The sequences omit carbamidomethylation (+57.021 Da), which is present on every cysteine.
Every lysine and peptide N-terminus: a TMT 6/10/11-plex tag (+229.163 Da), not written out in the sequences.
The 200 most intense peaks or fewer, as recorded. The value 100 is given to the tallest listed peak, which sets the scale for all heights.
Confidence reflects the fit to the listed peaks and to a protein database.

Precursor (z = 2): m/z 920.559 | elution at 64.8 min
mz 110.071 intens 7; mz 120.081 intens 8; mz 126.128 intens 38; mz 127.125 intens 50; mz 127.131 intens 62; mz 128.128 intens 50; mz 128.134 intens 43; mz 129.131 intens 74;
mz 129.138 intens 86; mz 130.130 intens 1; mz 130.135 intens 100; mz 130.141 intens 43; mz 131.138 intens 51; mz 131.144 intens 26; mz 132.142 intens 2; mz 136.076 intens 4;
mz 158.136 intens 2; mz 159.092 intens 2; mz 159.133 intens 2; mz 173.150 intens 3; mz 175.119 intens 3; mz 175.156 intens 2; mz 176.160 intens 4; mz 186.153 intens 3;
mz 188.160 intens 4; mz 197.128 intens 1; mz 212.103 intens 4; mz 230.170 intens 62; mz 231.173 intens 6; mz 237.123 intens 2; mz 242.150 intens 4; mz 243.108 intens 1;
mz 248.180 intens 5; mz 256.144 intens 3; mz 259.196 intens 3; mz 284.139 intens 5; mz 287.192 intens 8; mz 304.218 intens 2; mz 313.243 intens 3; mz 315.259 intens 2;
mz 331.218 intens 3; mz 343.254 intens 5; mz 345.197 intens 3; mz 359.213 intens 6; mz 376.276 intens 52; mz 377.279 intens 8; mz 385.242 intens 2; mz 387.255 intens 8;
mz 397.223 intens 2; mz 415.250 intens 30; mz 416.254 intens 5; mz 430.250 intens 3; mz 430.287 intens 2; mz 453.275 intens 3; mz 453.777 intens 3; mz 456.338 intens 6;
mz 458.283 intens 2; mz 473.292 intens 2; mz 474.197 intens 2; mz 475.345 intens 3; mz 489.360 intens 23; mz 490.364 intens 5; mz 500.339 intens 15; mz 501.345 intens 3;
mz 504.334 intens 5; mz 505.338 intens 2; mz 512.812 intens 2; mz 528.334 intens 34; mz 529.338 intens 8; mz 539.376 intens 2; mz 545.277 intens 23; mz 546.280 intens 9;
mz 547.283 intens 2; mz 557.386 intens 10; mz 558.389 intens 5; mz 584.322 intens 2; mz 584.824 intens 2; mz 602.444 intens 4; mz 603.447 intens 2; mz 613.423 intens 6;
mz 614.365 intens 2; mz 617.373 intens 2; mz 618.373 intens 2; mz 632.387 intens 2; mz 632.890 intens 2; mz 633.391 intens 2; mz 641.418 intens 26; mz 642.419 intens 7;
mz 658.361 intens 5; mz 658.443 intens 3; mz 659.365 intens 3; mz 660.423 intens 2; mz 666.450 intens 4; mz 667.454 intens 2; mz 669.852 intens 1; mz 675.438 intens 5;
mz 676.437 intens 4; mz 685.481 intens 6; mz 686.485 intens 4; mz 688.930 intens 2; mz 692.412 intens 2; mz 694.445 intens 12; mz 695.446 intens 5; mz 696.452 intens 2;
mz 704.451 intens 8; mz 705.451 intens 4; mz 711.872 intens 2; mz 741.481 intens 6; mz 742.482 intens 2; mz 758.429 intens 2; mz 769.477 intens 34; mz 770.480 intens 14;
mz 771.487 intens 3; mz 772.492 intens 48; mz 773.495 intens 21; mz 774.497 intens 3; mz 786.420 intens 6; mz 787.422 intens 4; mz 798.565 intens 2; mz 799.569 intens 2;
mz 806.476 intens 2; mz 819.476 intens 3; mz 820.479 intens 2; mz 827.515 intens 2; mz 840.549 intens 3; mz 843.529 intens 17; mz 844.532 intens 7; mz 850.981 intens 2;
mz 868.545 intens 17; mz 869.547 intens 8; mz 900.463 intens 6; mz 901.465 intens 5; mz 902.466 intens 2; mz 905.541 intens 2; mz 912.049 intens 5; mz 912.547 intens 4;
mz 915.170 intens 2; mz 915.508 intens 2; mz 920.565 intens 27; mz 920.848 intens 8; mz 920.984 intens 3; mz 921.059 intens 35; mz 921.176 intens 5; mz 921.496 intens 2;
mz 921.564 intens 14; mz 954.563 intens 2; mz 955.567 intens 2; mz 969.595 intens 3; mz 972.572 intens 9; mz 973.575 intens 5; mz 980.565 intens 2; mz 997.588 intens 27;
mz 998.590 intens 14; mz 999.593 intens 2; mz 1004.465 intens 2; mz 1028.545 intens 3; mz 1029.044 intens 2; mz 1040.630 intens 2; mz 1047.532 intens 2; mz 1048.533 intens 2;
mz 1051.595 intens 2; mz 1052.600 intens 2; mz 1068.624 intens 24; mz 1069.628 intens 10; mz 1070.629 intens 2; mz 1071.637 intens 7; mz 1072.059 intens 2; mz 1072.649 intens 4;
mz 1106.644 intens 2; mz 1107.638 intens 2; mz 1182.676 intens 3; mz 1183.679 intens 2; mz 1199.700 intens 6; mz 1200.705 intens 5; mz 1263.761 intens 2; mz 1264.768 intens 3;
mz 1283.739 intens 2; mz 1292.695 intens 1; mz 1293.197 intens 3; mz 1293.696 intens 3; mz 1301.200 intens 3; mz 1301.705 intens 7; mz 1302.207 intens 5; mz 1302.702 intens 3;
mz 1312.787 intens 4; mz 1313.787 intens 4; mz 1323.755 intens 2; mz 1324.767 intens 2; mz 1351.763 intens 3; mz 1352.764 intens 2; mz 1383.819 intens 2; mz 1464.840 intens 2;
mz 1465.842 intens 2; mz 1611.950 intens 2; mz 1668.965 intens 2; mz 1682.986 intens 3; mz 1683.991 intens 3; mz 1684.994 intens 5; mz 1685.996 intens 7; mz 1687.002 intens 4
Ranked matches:
  GQIIQVEAPWIK (confidence 0.99)
Modifications: only the fixed ones
Monoisotopic mass: 1839.1024 Da
Share of listed intensity explained: 74%
Backbone bonds with an ion: 11 of 11
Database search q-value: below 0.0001
Interpreted peaks:
126.13 → reporter
127.13 → reporter
127.13 → reporter
128.13 → reporter
128.13 → reporter
129.13 → reporter
129.14 → reporter
130.13 → reporter
130.14 → reporter
130.14 → reporter
131.14 → reporter
131.14 → reporter
132.14 → reporter M+1
159.09 → imm. W
230.17 → tag ion
231.17 → tag ion M+1
242.15 → int QI
256.14 → int PW-CO
259.20 → a1
284.14 → int PW
287.19 → b1
376.28 → y1
377.28 → y1 M+1
387.26 → a2
397.22 → int PWI
415.25 → b2
416.25 → b2 M+1
489.36 → y2
490.36 → y2 M+1
500.34 → a3
501.35 → a3 M+1
528.33 → b3
529.34 → b3 M+1
613.42 → a4
641.42 → b4
642.42 → b4 M+1
675.44 → y3
676.44 → y3 M+1
741.48 → a5
742.48 → a5 M+1
769.48 → b5
770.48 → b5 M+1
771.49 → b5 M+2
772.49 → y4
773.50 → y4 M+1
774.50 → y4 M+2
840.55 → a6
843.53 → y5
844.53 → y5 M+1
868.55 → b6
869.55 → b6 M+1
912.05 → p-NH3++
912.55 → p-NH3++ M+1
954.56 → y6-H2O
955.57 → y6-H2O M+1
969.60 → a7
972.57 → y6
973.58 → y6 M+1
980.57 → b7-NH3
997.59 → b7
998.59 → b7 M+1
999.59 → b7 M+2
1040.63 → a8
1051.60 → b8-NH3
1052.60 → b8-NH3 M+1
1068.62 → b8
1069.63 → b8 M+1
1070.63 → b8 M+2
1071.64 → y7
1072.65 → y7 M+1
1182.68 → y8-NH3
1183.68 → y8-NH3 M+1
1199.70 → y8
1200.71 → y8 M+1
1312.79 → y9
1313.79 → y9 M+1
1323.76 → a10
1324.77 → a10 M+1
1351.76 → b10
1352.76 → b10 M+1
1464.84 → b11
1465.84 → b11 M+1

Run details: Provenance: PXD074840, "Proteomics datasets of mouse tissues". The biological source of the sample is Mus musculus. Experimental condition: strain: C57BL/6N; sex: male and female mixed in TMT set. Proteolytic enzyme: trypsin. Instrument = Orbitrap Exploris 240; fragmentation = HCD.